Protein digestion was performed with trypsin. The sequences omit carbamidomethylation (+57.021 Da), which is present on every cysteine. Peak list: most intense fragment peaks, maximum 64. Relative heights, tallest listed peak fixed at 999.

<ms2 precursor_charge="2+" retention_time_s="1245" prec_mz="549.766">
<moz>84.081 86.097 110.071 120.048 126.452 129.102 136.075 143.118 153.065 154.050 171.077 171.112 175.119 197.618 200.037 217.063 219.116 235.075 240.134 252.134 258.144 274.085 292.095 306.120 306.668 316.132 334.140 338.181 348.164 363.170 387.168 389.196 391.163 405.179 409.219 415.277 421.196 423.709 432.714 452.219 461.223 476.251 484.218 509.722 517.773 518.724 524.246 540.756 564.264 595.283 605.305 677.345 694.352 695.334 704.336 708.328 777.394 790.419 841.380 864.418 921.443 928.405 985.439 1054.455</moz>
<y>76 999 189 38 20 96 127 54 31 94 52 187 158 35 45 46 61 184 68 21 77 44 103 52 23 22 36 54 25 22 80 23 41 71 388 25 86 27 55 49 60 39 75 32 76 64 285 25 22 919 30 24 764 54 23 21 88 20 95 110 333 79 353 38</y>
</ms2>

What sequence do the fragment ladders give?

The precursor at m/z 549.766, charge 2+, has a neutral mass of 1097.517 Da.

y ladder, starting at 19.018 for water plus a proton, read from the C-terminus:
y1 175.119: +156.101 = R
y2 338.181: +163.062 = Y
y3 409.219: +71.038 = A
y4 524.246: +115.027 = D
y5 595.283: +71.037 = A
y6 694.352: +99.069 = V
y7 841.380: +147.028 = M(+15.99)
y9 985.439: +144.059 = possibly G + S
Delta (MH+ - last y): 113.09 = L/I

Beginning at a proton (1.007), read the b ions from the N-terminus:
b2 171.112: +170.105 = possibly A + V, or G + L/I
b3 258.144: +87.032 = S
b4 405.179: +147.035 = M(+15.99)

Between the cleavages of b 171.112 and y 985.439, by the precursor mass: 57.02 = G

The peptide in the match is IGSM(+15.99)VADAYR, at 1097.518 Da by calculation. The mass differences alone cannot distinguish L from I.

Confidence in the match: confident
Assignments: 86.097 [immonium L/I], 136.075 [immonium Y], 143.118 [a2], 171.112 [b2], 175.119 [y1], 217.063 [internal-SM(+15.99)-H2O], 235.075 [internal-SM(+15.99)], 240.134 [b3-H2O], 258.144 [b3], 274.085 [internal-GSM(+15.99)-H2O], 292.095 [internal-GSM(+15.99)], 316.132 [internal-SM(+15.99)V-H2O], 334.140 [internal-SM(+15.99)V], 338.181 [y2], 387.168 [b4-H2O], 389.196 [y7-CH4SO++], 391.163 [internal-GSM(+15.99)V], 405.179 [b4], 409.219 [y3], 421.196 [y7++], 484.218 [y9-H2O++], 524.246 [y4], 540.756 [prec-H2O++], 595.283 [y5], 694.352 [y6], 841.380 [y7], 864.418 [y8-CH4SO], 921.443 [y9-CH4SO], 985.439 [y9]